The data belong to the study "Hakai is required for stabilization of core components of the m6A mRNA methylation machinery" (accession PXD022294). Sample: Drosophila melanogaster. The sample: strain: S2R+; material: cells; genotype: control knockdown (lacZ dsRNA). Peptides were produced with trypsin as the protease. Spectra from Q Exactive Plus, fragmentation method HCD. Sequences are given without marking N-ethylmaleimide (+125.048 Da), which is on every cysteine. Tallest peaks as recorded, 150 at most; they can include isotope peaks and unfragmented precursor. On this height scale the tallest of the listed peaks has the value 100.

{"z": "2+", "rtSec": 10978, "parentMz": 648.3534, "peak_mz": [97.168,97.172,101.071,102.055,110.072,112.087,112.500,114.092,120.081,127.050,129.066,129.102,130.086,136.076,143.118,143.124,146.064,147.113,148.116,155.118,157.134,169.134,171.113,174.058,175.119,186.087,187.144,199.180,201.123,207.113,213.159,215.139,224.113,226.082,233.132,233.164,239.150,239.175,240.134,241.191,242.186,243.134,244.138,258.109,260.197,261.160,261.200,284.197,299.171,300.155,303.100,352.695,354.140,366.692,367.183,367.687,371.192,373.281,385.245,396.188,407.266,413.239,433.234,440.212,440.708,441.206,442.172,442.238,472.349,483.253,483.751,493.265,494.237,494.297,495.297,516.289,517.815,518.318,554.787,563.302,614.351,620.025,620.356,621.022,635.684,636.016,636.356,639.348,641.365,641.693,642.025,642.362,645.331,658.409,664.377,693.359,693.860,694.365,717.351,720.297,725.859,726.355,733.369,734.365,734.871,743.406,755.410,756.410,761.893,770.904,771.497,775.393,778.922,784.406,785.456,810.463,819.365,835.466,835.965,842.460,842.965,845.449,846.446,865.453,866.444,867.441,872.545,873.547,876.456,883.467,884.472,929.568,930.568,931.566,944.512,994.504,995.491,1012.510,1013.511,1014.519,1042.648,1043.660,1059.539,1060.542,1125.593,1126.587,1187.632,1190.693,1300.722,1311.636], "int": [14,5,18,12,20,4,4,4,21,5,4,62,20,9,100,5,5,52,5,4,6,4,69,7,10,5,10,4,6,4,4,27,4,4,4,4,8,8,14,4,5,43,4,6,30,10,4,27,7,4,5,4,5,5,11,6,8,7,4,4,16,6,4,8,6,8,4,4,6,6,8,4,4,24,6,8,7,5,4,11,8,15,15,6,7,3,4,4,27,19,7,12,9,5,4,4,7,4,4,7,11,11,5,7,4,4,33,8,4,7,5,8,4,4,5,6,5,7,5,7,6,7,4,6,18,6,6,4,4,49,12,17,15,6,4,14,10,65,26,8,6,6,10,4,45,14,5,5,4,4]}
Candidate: GILEQNFSFLK
Conf.: 99%
Elemental formula: C61H94N14O17
Mass error: +0.1 ppm
Bonds covered: 9 of 10
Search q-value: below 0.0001
Measured neutral mass: 1294.692 Da
Ion assignments:
mz,ion
101.07,imm Q
102.06,imm E
120.08,imm F
129.10,y1-H2O
130.09,y1-NH3
143.12,a2
147.11,y1
148.12,y1 isotope
171.11,b2
215.14,internal LE-CO
233.16,internal FL-CO
242.19,y2-H2O
243.13,internal LE
244.14,internal LE isotope
258.11,internal EQ
260.20,y2
261.16,internal FL
261.20,y2 isotope
284.20,b3
371.19,internal LEQ
385.25,a4
407.27,y3
413.24,b4
433.23,y7-H2O²⁺
442.24,y7²⁺
494.30,y4
495.30,y4 isotope
554.79,y9-NH3²⁺
563.30,y9²⁺
639.35,precursor-H2O²⁺
641.37,y5
755.41,y6
756.41,y6 isotope
784.41,b7-H2O
865.45,y7-H2O
866.44,y7-NH3
867.44,y7-NH3 isotope
883.47,y7
884.47,y7 isotope
994.50,y8-H2O
995.49,y8-NH3
1012.51,y8
1013.51,y8 isotope
1014.52,y8 2nd isotope
1125.59,y9
1126.59,y9 isotope